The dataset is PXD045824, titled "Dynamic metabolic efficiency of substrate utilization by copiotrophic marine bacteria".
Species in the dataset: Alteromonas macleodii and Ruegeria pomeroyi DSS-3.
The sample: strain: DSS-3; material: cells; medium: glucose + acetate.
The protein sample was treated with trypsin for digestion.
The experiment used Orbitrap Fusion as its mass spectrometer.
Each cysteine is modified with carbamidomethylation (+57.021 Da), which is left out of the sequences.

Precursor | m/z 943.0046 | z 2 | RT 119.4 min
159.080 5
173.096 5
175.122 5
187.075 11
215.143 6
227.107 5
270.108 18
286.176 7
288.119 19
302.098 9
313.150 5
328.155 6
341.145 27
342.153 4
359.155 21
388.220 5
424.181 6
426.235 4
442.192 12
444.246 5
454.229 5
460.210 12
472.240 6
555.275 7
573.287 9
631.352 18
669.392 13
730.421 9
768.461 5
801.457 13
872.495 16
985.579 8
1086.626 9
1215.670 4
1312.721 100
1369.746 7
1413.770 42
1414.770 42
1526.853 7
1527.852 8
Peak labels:
631.352  y6
730.421  y7
801.457  y8
872.495  y9
985.579  y10
1086.626  y11
1215.670  y12
1312.721  y13
1413.770  y14
1526.853  y15
288.119  b3
359.155  b4
472.240  b5
573.287  b6
270.108  b3-18
341.145  b4-18
454.229  b5-18
555.275  b6-18
444.246  a5
286.176  internal-TAI
1414.770  y14 M+1
1527.852  y15 M+1
Sequence: GETAITPETLAAVGNALTR - 0.99
Mods: none; Elemental formula: C80H137N23O29; Monoisotopic mass: 1883.9953 Da; Error: -0.3 ppm; Backbone bonds with an ion: 11 of 18; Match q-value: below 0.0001; Taxon: Ruegeria pomeroyi; Measured neutral mass: 1883.995 Da